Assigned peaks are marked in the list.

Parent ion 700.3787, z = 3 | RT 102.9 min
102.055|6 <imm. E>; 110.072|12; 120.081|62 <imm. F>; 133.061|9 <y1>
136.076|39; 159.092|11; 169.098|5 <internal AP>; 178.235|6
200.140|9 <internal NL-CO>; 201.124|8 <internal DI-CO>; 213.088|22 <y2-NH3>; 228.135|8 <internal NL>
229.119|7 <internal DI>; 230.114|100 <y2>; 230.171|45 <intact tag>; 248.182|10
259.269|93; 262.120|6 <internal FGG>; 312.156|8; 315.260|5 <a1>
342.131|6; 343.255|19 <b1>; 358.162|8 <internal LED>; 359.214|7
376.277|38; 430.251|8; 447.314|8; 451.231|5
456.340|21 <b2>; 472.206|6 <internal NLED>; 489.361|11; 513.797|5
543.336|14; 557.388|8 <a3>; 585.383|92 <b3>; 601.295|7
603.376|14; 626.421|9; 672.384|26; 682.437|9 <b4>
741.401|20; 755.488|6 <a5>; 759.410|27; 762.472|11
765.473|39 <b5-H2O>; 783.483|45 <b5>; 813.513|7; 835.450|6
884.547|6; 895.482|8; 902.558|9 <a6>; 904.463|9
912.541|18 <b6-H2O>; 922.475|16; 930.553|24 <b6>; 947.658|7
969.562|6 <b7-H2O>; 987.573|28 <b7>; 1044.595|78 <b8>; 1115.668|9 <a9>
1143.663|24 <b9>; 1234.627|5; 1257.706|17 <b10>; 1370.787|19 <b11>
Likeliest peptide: [+229.1629]-LLEPTFGGVNLEDIAAPN
Chance of being right: 99%
Mods: a TMT 6/10/11-plex tag on the N-terminus | Molecular formula: C92[13C]4H152N21[15N]O30 | Precursor error: -0.3 ppm | Share of listed intensity explained: 63% | Backbone bonds with an ion: 13 of 17 | Organism: Bacillus subtilis | Order taken from the database: E12-A16

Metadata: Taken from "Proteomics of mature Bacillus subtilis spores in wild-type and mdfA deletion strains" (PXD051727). Species: Bacillus subtilis PY79. The digestion used trypsin. For these measurements the instrument was Orbitrap Fusion.